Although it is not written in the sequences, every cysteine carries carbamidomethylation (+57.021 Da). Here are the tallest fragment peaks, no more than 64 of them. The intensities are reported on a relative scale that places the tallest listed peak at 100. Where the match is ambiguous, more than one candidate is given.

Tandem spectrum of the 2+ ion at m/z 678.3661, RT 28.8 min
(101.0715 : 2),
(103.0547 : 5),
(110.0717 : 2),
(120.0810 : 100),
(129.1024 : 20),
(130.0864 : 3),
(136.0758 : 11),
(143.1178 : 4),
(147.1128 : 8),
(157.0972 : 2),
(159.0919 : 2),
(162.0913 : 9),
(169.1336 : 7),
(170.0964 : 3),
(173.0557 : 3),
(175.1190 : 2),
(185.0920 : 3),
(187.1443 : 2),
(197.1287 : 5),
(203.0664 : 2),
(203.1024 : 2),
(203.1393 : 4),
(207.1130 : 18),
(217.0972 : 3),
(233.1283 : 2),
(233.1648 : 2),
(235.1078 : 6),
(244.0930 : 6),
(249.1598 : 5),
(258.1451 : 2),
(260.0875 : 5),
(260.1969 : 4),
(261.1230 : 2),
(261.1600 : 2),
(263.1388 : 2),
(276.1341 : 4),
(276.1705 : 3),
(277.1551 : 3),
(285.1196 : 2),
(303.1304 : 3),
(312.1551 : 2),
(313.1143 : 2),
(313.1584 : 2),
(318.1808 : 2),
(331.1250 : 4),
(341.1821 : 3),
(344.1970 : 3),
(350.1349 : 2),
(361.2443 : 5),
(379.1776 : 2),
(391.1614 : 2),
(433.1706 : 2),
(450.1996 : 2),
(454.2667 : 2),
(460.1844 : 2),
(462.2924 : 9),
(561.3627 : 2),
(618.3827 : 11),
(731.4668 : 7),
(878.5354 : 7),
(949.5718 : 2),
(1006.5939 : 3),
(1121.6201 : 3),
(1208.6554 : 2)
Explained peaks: 120.0810 = F immonium | 129.1024 = y1-H2O | 130.0864 = y1-NH3 | 147.1128 = y1 | 157.0972 = int. GV | 173.0557 = int. DG | 185.0920 = int. TT-H2O | 203.0664 = int. SD | 203.1024 = int. TT | 207.1130 = a2 | 217.0972 = b2-H2O | 233.1648 = int. FL-CO | 235.1078 = b2 | 244.0930 = int. DGA | 258.1451 = int. GVT | 260.0875 = int. SDG | 260.1969 = y2 | 261.1600 = int. FL | 276.1341 = int. GAF | 318.1808 = int. FLG | 331.1250 = int. SDGA | 350.1349 = b3 | 361.2443 = y3 | 391.1614 = int. DGAF | 460.1844 = b5-H2O | 462.2924 = y4 | 561.3627 = y5 | 618.3827 = y6 | 731.4668 = y7 | 878.5354 = y8 | 949.5718 = y9 | 1006.5939 = y10 | 1121.6201 = y11 | 1208.6554 = y12
Peptide: FSDGAFLGVTTLK
Confidence: 99%
Mods: none | Elemental formula: C63H98N14O19 | Calculated monoisotopic mass: 1354.7133 Da | Mass error: +3.2 ppm | Intensity explained: 72% | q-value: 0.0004 | Protein match: Chondroadherin (CHAD, A0A9L0TS53) | Species: Equus caballus | Stretches of unproven order: none

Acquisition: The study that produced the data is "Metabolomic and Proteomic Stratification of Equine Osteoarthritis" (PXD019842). Sample origin: Equus caballus. Conditions of this sample: material: synovial fluid; extract: ProteoMiner depleted. Digest: trypsin. Mass spectrometer used: Q Exactive.